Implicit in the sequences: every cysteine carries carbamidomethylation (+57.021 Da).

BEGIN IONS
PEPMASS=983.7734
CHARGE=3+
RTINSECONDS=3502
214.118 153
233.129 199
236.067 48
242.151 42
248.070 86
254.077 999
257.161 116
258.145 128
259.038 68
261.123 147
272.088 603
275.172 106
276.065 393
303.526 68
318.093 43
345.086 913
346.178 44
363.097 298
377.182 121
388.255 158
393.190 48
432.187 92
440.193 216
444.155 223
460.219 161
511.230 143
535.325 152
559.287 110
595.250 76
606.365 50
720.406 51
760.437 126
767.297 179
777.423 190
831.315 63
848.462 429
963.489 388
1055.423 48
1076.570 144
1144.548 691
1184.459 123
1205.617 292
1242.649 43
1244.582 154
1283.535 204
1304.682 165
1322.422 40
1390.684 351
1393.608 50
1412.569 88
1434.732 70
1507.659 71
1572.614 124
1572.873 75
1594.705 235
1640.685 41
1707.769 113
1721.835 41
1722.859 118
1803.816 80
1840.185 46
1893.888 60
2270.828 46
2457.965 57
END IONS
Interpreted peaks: 233.129 internal-PY-CO; 242.151 internal-LQ; 248.070 a2; 257.161 y2-H2O; 258.145 y2-NH3; 261.123 internal-PY; 275.172 y2; 276.065 b2; 345.086 b3-H2O; 363.097 b3; 388.255 y3; 432.187 internal-PYGN; 444.155 b4-H2O; 535.325 y4; 595.250 internal-PYGNY; 606.365 y5; 720.406 y6; 777.423 y7; 848.462 y8; 963.489 y9; 1076.570 y10; 1205.617 y11; 1244.582 y22++; 1304.682 y12; 1721.835 y15; 1893.888 y17
Leading candidate: DCSVPYGNYGDCKEVELDAGNAFLQK (very high, 99%)
Modifications: only the fixed ones
Formula: C126H189N33O45S2
Theoretical neutral mass: 2948.2957 Da
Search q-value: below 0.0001
Source protein: C2H2-type domain-containing protein (A0A5K4F0M7)
Organism: Schistosoma mansoni
Measured neutral mass: 2948.298 Da

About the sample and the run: Sample source (organism): Schistosoma mansoni. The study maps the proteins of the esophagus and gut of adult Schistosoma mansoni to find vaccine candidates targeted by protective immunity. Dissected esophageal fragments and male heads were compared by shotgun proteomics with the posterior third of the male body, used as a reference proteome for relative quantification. Sample conditions: material: esophageal fragment; time: adult, 45 days after mouse infection. Proteins were subjected to digestion with trypsin.